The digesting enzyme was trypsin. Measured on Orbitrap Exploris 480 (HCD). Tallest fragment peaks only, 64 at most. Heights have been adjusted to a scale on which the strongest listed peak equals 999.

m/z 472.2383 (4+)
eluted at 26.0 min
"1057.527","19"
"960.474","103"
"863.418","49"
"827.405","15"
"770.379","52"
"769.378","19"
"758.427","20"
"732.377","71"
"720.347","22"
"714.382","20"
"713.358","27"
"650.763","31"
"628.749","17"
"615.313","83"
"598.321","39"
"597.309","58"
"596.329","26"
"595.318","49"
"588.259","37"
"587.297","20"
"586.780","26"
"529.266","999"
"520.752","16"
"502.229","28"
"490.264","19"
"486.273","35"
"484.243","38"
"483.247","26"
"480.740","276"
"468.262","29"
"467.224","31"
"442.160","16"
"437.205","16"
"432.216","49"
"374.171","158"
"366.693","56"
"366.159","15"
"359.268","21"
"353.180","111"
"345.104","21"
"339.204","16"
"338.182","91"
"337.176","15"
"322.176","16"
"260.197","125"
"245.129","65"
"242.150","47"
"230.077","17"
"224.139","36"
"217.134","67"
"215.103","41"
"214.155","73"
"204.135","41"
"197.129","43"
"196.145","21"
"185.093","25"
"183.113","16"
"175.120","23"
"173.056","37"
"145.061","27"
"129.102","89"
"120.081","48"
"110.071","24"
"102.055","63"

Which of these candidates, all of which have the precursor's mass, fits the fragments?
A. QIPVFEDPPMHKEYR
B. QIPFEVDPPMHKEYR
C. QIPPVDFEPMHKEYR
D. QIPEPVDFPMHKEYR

Choose B, QIPFEVDPPMHKEYR. Matched b and y ions by option: 17 for A, 19 for B, 12 for C and 12 for D.

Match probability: 0.99
Peak annotations:
imm. E 102.055
imm. H 110.071
imm. F 120.081
y1 175.120
a2 214.155
int. VD 215.103
int. PF-CO 217.134
b2-H2O 224.139
b2 242.150
int. PF 245.129
b3-NH3 322.176
y2 338.182
b3 339.204
y8+++ 353.180
int. PMH 366.159
y5++ 366.693
int. PFE 374.171
y6++ 432.216
y3 467.224
b4-H2O 468.262
y7++ 480.740
b4 486.273
y8-NH3++ 520.752
y8++ 529.266
y9++ 586.780
y4 595.318
b5-H2O 597.309
b5 615.313
b6 714.382
int. PPMHKE 720.347
y5 732.377
y6 863.418
y7 960.474
y8 1057.527